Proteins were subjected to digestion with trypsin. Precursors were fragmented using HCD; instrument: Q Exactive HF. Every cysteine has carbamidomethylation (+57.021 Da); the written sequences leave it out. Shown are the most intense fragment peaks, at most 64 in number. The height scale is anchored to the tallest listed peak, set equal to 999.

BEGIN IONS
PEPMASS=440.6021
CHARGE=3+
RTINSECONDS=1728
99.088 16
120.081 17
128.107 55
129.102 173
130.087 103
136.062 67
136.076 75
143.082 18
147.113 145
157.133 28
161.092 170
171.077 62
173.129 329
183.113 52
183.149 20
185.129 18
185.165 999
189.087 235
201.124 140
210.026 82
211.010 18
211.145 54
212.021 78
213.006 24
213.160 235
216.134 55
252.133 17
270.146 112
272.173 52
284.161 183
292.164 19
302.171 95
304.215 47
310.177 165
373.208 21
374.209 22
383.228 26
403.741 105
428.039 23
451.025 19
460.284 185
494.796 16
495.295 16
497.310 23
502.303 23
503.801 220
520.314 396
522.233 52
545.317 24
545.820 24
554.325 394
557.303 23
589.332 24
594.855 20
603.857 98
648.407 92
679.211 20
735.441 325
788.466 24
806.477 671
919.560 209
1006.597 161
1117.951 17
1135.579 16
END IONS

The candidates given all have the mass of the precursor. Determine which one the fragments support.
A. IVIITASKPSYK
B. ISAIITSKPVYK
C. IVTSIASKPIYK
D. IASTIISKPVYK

Option C. b and y ion matches: 5 for A, 4 for B, 14 for C and 5 for D.

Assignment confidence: 99%
Ions assigned:
185.17: a2
806.48: y7
520.31: y4
554.33: y10²⁺
173.13: internal VT-CO
735.44: y6
189.09: internal TS
213.16: b2
503.80: y9²⁺
919.56: y8
460.28: y8²⁺
284.16: internal TSI-H2O
129.10: y1-H2O
161.09: internal TS-CO
310.18: y2
1006.60: y9
147.11: y1
201.12: internal VT
403.74: y7²⁺
130.09: y1-NH3
603.86: y11²⁺
302.17: internal TSI
648.41: y5
136.08: imm Y
171.08: internal TS-H2O
216.13: internal SK
211.15: internal PI
183.11: internal VT-H2O
157.13: internal IA-CO
383.23: b4-H2O
545.82: y10-H2O²⁺ M+1
545.32: y10-H2O²⁺
788.47: y7-H2O
502.30: y4-H2O
374.21: internal PIY
373.21: internal TSIA
594.86: y11-H2O²⁺
183.15: internal PI-CO
292.16: y2-H2O
185.13: internal IA
495.30: y9-H2O²⁺ M+1
494.80: y9-H2O²⁺